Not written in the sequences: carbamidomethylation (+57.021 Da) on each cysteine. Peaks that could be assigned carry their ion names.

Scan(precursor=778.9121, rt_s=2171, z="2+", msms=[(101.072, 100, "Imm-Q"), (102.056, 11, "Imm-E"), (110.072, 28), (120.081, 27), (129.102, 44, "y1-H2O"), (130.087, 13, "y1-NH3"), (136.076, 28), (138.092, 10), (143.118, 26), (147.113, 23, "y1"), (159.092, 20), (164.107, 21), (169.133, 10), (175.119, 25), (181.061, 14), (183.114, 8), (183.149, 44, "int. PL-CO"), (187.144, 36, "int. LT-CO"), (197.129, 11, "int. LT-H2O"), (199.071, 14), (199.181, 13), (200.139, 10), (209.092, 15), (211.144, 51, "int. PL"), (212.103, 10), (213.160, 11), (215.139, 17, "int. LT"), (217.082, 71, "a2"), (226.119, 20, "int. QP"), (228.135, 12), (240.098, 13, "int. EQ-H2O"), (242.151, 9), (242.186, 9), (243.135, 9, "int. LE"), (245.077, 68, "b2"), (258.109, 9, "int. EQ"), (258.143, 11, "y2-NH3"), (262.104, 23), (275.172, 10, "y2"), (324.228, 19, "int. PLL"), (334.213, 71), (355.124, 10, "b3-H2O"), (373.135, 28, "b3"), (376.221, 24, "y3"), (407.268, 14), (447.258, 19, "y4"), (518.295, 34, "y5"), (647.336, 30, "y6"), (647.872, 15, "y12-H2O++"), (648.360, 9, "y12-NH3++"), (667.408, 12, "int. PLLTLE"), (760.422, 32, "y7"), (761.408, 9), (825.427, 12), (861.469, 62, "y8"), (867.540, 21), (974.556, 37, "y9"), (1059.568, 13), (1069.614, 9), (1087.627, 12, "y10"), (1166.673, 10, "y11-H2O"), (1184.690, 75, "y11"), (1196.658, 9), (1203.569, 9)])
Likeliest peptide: DEQPLLTLEAATQK (very high, 99%)
Modifications: none; Formula: C67H113N17O25; Mass error: +0.2 ppm; Share of listed intensity explained: 66%; Bond coverage: 12 of 13; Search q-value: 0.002; Protein match: Outer membrane protein TolC (EDE11_104128, A0ABY2CPX7); Precursor neutral mass: 1555.810 Da; Termini: one end was not made by the enzyme

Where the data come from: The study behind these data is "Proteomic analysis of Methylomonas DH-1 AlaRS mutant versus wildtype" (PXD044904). The biological material was derived from Methylomonas sp. Cell lysate proteins (100 µg) in TEAB reduced with DTT, alkylated with IAA, trypsin-digested, desalted on Oasis HLB; nanoLC on PepMap C18 50 cm, 130 min gradient; Q Exactive Plus positive mode, data-dependent top 12. Conditions of this sample: strain: DH-1; material: cells; medium: nitrate mineral salts medium with 20% methane. The proteins had been digested by trypsin. Tandem mass spectra were obtained on Q Exactive Plus by means of HCD fragmentation.